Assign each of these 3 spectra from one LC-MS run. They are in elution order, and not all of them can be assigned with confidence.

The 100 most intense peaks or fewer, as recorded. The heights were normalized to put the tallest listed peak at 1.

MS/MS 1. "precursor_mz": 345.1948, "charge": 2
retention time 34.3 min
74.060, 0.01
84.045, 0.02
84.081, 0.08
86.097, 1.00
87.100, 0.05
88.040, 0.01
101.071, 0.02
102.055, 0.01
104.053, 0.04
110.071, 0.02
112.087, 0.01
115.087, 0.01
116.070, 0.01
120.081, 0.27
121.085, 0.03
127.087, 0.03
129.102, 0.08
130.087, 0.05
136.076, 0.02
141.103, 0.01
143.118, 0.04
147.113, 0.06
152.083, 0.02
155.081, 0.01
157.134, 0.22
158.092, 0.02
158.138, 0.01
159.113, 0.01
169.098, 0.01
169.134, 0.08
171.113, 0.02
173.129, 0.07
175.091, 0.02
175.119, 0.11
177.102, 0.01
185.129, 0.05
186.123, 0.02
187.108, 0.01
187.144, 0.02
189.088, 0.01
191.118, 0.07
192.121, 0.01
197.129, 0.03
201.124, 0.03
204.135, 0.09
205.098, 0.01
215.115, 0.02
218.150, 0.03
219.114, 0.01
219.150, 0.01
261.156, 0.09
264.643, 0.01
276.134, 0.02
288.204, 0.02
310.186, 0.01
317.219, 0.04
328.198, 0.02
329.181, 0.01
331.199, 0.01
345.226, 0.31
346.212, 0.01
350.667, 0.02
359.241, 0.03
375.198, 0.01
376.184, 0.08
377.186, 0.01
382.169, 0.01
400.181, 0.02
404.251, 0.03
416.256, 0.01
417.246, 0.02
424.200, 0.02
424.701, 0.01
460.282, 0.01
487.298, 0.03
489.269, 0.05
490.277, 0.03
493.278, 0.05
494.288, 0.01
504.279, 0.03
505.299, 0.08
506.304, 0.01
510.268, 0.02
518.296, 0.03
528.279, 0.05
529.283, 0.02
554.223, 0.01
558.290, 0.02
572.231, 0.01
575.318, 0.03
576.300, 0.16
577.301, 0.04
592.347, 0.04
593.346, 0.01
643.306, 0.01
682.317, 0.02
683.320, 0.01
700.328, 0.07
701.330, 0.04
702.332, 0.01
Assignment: ISIDGGK
Est. probability: 95%
Peaks accounted for: y1 = 147.113 | y2 = 204.135 | y3 = 261.156 | y4 = 376.184 | y5 = 489.269 | y6 = 576.300 | b2 = 201.124 | y1-H2O = 129.102 | y1-NH3 = 130.087 | y2-H2O = 186.123 | y2-NH3 = 187.108 | y6-H2O = 558.290 | a2 = 173.129 | imm. K-NH3 = 84.081 | imm. L/I = 86.097 | imm. D = 88.040 | imm. L/I M+1 = 87.100 | y4 M+1 = 377.186 | y6 M+1 = 577.301

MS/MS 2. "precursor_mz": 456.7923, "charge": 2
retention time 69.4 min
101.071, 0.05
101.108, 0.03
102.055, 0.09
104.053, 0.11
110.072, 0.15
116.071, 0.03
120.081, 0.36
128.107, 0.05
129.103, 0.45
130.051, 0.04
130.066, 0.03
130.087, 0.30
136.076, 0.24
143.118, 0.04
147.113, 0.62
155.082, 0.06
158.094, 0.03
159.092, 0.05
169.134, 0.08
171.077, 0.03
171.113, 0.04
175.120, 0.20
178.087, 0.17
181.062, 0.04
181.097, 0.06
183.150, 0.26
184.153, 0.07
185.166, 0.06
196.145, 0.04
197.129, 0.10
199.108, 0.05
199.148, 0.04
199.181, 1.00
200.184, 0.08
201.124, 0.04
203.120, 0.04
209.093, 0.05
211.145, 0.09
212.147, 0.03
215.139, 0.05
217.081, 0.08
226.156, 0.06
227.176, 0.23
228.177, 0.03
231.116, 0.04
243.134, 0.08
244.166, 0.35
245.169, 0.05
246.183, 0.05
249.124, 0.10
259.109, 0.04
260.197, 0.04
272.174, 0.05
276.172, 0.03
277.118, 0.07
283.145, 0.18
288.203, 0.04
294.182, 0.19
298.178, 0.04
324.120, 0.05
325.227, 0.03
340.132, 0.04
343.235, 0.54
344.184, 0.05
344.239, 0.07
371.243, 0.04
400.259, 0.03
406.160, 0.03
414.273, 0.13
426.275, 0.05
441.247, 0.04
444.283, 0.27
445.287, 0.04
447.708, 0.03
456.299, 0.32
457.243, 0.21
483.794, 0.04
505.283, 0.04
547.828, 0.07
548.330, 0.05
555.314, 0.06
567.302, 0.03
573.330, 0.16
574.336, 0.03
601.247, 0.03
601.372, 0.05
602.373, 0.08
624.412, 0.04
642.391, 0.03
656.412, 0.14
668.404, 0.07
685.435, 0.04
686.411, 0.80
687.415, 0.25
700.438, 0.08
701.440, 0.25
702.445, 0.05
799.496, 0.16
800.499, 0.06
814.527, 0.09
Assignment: LIIETPVK
Est. probability: 99%
Peaks accounted for: y1 = 147.113 | y2 = 246.183 | y3 = 343.235 | y4 = 444.283 | y5 = 573.330 | y6 = 686.411 | y7 = 799.496 | b2 = 227.176 | y1-H2O = 129.103 | y1-NH3 = 130.087 | y3-H2O = 325.227 | y4-H2O = 426.275 | y5-H2O = 555.314 | y6-H2O = 668.404 | a2 = 199.181 | TPV internal = 298.178 | IET internal = 344.184 | imm. K = 101.108 | imm. E = 102.055 | a2 M+1 = 200.184 | b2 M+1 = 228.177 | y3 M+1 = 344.239 | y4 M+1 = 445.287 | y5 M+1 = 574.336 | y6 M+1 = 687.415 | y7 M+1 = 800.499

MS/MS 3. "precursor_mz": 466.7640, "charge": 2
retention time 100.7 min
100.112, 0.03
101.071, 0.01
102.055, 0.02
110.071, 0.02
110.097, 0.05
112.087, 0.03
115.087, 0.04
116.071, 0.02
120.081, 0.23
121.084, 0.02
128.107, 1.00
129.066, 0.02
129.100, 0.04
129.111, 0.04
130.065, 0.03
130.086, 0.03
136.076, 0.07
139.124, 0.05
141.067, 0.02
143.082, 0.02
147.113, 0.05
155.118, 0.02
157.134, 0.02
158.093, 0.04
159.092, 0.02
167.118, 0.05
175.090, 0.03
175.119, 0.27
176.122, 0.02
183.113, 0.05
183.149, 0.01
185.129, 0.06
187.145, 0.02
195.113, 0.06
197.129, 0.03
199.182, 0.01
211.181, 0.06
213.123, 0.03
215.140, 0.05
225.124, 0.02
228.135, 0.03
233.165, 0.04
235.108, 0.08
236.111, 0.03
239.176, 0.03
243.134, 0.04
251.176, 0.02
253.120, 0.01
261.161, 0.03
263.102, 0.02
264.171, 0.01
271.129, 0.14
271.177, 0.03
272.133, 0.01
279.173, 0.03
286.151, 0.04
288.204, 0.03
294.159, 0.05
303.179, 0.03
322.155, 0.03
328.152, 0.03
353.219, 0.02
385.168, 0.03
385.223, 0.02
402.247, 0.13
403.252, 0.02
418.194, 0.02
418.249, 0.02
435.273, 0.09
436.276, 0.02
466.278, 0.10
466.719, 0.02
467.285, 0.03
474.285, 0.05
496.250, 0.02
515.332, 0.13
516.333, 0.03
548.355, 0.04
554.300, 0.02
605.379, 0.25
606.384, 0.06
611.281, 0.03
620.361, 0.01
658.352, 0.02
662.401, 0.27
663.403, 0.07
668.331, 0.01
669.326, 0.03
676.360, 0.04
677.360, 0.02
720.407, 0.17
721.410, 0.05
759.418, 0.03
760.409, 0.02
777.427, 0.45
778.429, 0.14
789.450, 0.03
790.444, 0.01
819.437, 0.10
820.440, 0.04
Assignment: [Acetyl]-DLFIINR
Est. probability: 40%
Peaks accounted for: y1 = 175.119 | y3 = 402.247 | y4 = 515.332 | y5 = 662.401 | b2 = 271.129 | b3 = 418.194 | y1-NH3 = 158.093 | y3-NH3 = 385.223 | b2-H2O = 253.120 | a2 = 243.134 | imm. R-NH3 = 112.087 | imm. F = 120.081 | imm. F M+1 = 121.084 | y1 M+1 = 176.122 | b2 M+1 = 272.133 | y3 M+1 = 403.252 | y4 M+1 = 516.333 | y5 M+1 = 663.403

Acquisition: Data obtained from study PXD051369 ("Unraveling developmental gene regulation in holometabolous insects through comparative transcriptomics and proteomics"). The material is from Bombyx mori. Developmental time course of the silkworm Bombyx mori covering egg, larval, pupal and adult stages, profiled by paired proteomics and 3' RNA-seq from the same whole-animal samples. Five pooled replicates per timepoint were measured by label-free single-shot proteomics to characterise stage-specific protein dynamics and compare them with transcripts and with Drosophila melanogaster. Conditions of this sample: material: whole animal; time: pupa, day 3 post-pupation; stage: pupa. The enzyme used for digestion was trypsin. How were the spectra acquired? On Orbitrap Exploris 480, using HCD.